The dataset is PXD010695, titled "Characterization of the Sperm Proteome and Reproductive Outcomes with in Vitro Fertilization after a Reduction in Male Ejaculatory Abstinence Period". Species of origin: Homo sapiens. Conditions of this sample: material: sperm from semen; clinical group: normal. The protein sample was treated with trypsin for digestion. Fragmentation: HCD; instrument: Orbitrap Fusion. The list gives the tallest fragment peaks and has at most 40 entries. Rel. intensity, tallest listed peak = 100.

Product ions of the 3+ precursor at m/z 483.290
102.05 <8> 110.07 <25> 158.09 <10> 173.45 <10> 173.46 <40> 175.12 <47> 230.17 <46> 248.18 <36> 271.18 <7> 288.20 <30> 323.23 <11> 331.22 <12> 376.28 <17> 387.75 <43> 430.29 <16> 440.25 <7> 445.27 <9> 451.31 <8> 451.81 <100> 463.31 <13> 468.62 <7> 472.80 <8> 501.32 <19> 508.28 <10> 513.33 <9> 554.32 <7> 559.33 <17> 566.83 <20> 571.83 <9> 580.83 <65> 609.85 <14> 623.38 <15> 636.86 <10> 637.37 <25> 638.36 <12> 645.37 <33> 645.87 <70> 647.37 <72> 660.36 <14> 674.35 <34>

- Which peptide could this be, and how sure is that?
  [TMT6plex]-TVEDEK[TMT6plex]LR (near certain)

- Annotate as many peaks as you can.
  b6^2+ = 580.83, y1 = 175.12, intact tag = 230.17, y4^2+ = 387.75, b4 = 674.35, y2 = 288.20, b7^2+ = 637.37, b3 = 559.33, b2 = 430.29, b1 = 331.22, y3^2+ = 323.23, y1-NH3 = 158.09, y5^2+ = 445.27, b6-H2O^2+ = 571.83, imm E = 102.05, y2-NH3 = 271.18

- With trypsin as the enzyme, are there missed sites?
  1 skipped, after K6.

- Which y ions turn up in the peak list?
  y1, y2, y3, y4 and y5.

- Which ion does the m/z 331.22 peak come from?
  For m/z 331.22, the assignment is b1: the first residue (T), charge 1+.